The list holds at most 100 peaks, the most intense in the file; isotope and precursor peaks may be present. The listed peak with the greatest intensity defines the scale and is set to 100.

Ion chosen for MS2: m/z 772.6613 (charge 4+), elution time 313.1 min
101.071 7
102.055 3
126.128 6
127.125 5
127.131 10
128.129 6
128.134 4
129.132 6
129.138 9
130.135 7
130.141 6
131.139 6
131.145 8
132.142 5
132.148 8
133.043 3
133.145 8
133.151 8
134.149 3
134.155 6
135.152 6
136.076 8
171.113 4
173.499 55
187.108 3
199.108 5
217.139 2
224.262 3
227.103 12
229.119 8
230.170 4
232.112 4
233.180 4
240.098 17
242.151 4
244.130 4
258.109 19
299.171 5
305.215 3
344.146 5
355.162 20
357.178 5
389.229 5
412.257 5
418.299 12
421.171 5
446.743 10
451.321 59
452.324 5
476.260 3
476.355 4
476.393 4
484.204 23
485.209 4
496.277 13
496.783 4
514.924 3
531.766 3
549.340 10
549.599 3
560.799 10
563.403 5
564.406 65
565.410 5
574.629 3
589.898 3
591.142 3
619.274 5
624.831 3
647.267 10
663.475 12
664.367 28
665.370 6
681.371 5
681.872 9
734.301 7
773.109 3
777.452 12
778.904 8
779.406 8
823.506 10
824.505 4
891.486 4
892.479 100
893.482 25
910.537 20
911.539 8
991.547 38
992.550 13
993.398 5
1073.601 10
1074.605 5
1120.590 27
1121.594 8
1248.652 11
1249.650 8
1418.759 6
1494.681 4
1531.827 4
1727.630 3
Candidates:
* (tmtpro)-LMDLDVEQLGIPEQEYSC(cam)VIK(tmtpro) | 0.99
Precursor mass error: -0.1 ppm
Explained intensity: 81%
From protein: Proliferating cell nuclear antigen (Pcna, P17918)
Location: 118-138
Species: Mus musculus
Neutral mass: 3086.616 Da
Order not fixed by the main ion series: L9-G10, P12-E15
Marked peaks: 101.071 -> immonium Q; 102.055 -> immonium E; 126.128 -> reporter ion; 127.125 -> reporter ion; 127.131 -> reporter ion; 128.129 -> reporter ion; 128.134 -> reporter ion; 129.132 -> reporter ion; 129.138 -> reporter ion; 130.135 -> reporter ion; 130.141 -> reporter ion; 131.139 -> reporter ion; 131.145 -> reporter ion; 132.142 -> reporter ion; 132.148 -> reporter ion; 133.043 -> immonium C(cam); 133.145 -> reporter ion; 133.151 -> reporter ion; 134.149 -> reporter ion; 134.155 -> reporter ion; 135.152 -> reporter ion; 136.076 -> immonium Y; 171.113 -> internal LG; 199.108 -> internal PE-CO; 227.103 -> internal PE; 229.119 -> internal DL; 240.098 -> internal EQ-H2O; 242.151 -> internal QL; 258.109 -> internal EQ; 299.171 -> internal QLG; 305.215 -> tag ion; 344.146 -> internal DLD; 355.162 -> internal PEQ; 357.178 -> internal VEQ; 412.257 -> y4++; 418.299 -> b1+; 421.171 -> internal QEY; 451.321 -> y1+; 452.324 -> y1+ isotope; 484.204 -> internal PEQE; 485.209 -> internal PEQE isotope; 549.340 -> b2+; 564.406 -> y2+; 565.410 -> y2+ isotope; 647.267 -> internal PEQEY; 663.475 -> y3+; 664.367 -> b3+; 665.370 -> b3+ isotope; 734.301 -> internal PEQEYS; 777.452 -> b4+; 778.904 -> y10++; 779.406 -> y10++ isotope; 823.506 -> y4+; 824.505 -> y4+ isotope; 892.479 -> b5+; 893.482 -> b5+ isotope; 910.537 -> y5+; 911.539 -> y5+ isotope; 991.547 -> b6+; 992.550 -> b6+ isotope; 1073.601 -> y6+; 1074.605 -> y6+ isotope; 1120.590 -> b7+; 1121.594 -> b7+ isotope; 1248.652 -> b8+; 1249.650 -> b8+ isotope; 1418.759 -> b10+; 1531.827 -> b11+

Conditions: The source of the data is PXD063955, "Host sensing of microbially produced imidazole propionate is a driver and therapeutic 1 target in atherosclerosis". Taxon: Mus musculus. For digestion, trypsin was used. Acquisition details: instrument Orbitrap Fusion, fragmentation HCD.